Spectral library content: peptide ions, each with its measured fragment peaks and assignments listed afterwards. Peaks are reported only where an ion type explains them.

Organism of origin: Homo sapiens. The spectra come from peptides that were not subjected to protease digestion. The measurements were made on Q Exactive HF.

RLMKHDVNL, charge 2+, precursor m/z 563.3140
(84.081,100%) <immonium K-NH3>
(86.097,55%) <immonium L/I>
(104.053,8%) <immonium M>
(110.072,61%) <immonium H>
(112.087,10%) <immonium R-NH3>
(132.102,9%) <y1>
(228.135,9%) <y2-H2O>
(229.118,14%) <y2-NH3>
(246.144,34%) <y2>
(401.231,15%) <b3>
(440.746,13%) <b7++>
(529.327,37%) <b4>
(597.297,18%) <y5>
(781.414,65%) <b6>
Reliability: secure, 99%

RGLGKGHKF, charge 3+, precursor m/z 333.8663
(84.081,59%) <immonium K-NH3>
(86.097,25%) <immonium L/I>
(110.072,29%) <immonium H>
(112.087,4%) <immonium R-NH3>
(120.081,100%) <immonium F>
(166.086,26%) <y1>
(197.103,3%) <b2-NH3>
(214.130,12%) <b2>
(277.154,4%) <y2-NH3>
(294.181,12%) <y2>
(299.219,15%) <a3>
(323.183,10%) <internal KGH>
(327.214,13%) <b3>
(356.240,13%) <a4>
(384.235,29%) <b4>
(431.238,4%) <y3>
(470.250,4%) <y4-H2O>
(488.260,15%) <y4>
(512.330,9%) <b5>
(569.350,4%) <b6>
(678.411,23%) <a7>
(706.407,20%) <b7>
(834.504,10%) <b8>
Reliability: secure, 99%

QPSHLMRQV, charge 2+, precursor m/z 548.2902
(84.045,38%) <immonium Q-NH3>
(86.097,100%) <immonium L/I>
(101.071,16%) <a1>
(110.072,80%) <immonium H>
(208.108,33%) <b2-H2O>
(209.092,6%) <b2-NH3>
(226.119,11%) <b2>
(228.134,6%) <y2-H2O>
(402.245,11%) <y3>
(433.183,29%) <b4-NH3>
(533.287,28%) <y4>
(546.268,10%) <b5-NH3>
(646.371,35%) <y5>
(783.422,8%) <y6>
(870.465,54%) <y7>
Reliability: secure, 99%

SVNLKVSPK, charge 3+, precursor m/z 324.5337
(70.066,98%) <immonium P>
(72.082,44%) <immonium V>
(84.082,32%) <immonium K-NH3>
(86.097,19%) <immonium L/I>
(87.056,14%) <immonium N>
(129.103,35%) <y1-H2O>
(130.087,6%) <y1-NH3>
(147.113,6%) <y1>
(159.113,100%) <a2>
(169.098,11%) <b2-H2O>
(187.108,11%) <b2>
(226.156,7%) <y2-H2O>
(244.166,16%) <y2>
(331.198,19%) <y3>
(430.267,12%) <y4>
(542.331,6%) <b5>
(558.362,28%) <y5>
(671.449,6%) <y6>
Reliability: secure, 99%